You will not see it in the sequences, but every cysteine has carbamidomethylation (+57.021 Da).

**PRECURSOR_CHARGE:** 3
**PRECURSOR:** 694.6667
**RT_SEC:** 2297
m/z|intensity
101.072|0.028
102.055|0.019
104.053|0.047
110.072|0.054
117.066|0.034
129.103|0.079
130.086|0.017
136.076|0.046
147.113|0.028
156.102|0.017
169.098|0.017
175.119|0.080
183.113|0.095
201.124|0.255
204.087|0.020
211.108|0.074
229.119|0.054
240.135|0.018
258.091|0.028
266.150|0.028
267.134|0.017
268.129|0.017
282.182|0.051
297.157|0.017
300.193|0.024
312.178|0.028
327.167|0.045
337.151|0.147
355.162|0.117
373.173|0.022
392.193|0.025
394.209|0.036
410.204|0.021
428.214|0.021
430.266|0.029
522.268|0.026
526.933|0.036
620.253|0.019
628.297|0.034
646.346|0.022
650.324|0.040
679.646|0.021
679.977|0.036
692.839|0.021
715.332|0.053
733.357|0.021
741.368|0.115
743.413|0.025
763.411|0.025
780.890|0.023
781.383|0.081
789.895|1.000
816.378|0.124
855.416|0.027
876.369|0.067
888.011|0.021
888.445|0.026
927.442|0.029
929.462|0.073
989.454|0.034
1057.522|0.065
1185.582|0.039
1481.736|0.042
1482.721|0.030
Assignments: 101.072 imm(Q); 102.055 a1; 104.053 imm(M); 110.072 imm(H); 169.098 internal-PA; 175.119 y1; 201.124 a2; 211.108 b2-H2O; 229.119 b2; 266.150 internal-PPA; 268.129 b3-H2O; 297.157 internal-PAQ; 312.178 y2; 355.162 b4-H2O; 373.173 b4; 394.209 internal-PPAQ; 522.268 internal-PPAQQ; 628.297 y5; 650.324 internal-PPAQQQ; 692.839 y12²⁺; 715.332 y6; 741.368 y13²⁺; 780.890 y14-H2O²⁺; 781.383 y14-NH3²⁺; 789.895 y14²⁺; 816.378 y7; 855.416 y15²⁺; 927.442 y17²⁺; 929.462 y8; 1057.522 y9; 1185.582 y10; 1481.736 y13
First choice: Q[+0.9840]VGSMPPAQQQITSGQMHR
Reliability: 99%
Next best: none found
Formula: C85H140N28O29S2
Monoisotopic mass: 2080.9782 Da
Precursor mass error: +0.0 ppm
Intensity explained: 70%
Source protein: Talin-1 (TLN1, Q9Y490)
Position in protein: 464-482
Protein's organism: Homo sapiens
Order not shown by the fragments: Q1-V2, G3-S4, A8-Q9, G15-M17

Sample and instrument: Sampled organism(s): Homo sapiens. Sample details: material: bladder tissue; method: LC-MS/MS, Q Exactive HF. Fragmentation: HCD.